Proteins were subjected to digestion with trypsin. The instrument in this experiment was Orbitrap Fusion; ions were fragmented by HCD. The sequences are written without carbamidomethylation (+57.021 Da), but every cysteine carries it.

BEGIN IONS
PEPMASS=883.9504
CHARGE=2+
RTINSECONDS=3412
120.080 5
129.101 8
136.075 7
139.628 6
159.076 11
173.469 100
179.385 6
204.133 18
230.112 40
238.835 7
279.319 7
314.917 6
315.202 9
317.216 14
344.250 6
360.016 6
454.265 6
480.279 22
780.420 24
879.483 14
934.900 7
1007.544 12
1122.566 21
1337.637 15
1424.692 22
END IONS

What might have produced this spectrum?
SAALSSQDGAVGGSVYLGK, probability 0.99

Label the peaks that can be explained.
129.101 → y1-H2O
136.075 → immonium Y
159.076 → b2
204.133 → y2
230.112 → b3
317.216 → y3
480.279 → y4
780.420 → y8
879.483 → y9
1007.544 → y11
1122.566 → y12
1424.692 → y15

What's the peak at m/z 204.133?
At m/z 204.133 the ion is y2, which denotes the last 2 residues (GK), charge 1+.

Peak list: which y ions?
y2, y3, y4, y8, y9, y11, y12 and y15.

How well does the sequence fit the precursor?
Using the theoretical m/z of 883.9496, one obtains an error of +0.9 ppm.